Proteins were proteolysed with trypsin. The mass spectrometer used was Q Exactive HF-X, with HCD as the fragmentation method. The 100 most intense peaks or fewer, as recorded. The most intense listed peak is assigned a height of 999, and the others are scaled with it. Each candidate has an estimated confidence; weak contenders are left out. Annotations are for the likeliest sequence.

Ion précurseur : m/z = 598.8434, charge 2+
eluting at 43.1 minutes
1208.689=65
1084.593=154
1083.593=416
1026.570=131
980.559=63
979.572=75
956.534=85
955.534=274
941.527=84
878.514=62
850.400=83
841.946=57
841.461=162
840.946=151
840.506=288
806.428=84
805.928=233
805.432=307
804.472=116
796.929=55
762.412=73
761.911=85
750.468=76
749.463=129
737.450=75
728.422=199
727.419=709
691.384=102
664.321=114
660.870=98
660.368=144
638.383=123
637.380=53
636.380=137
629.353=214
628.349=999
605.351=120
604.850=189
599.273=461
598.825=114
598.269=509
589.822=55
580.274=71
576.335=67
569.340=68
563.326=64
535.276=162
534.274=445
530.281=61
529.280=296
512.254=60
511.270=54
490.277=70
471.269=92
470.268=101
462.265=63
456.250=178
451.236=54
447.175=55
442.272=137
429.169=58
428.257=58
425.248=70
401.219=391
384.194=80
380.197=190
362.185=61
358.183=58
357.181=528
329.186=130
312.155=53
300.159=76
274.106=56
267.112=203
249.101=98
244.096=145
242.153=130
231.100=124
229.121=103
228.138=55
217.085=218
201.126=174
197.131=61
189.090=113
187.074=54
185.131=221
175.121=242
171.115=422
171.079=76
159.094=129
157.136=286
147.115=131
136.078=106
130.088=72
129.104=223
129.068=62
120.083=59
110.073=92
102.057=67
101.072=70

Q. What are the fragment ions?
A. 175.121 y1 +R | 401.219 y3 +PE | 529.280 y4 +Q | 628.349 y5 +V | 727.419 y6 +V | 840.506 y7 +L | 955.534 y8 +D | 1026.570 y9 +A | 1083.593 y10 +G | 171.115 b2 +IG | 242.153 b3 +A | 357.181 b4 +D | 470.268 b5 +L | 569.340 b6 +V | 384.194 y3-NH3 | 511.270 y4-H2O | 512.254 y4-NH3 | 329.186 a4 | 442.272 a5 | 244.096 internal GAD | 300.159 internal ADL | 101.072 immonium Q | 102.057 immonium E | 358.183 b4 iso1 | 530.281 y4 iso1 | 629.353 y5 iso1 | 728.422 y6 iso1 | 956.534 y8 iso1 | 1084.593 y10 iso1

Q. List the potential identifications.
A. IGADLVVQPER [near certain]

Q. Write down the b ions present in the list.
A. b2, b3, b4, b5 and b6.

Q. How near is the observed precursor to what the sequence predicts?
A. +13.5 ppm, based on a calculated m/z of 598.8353.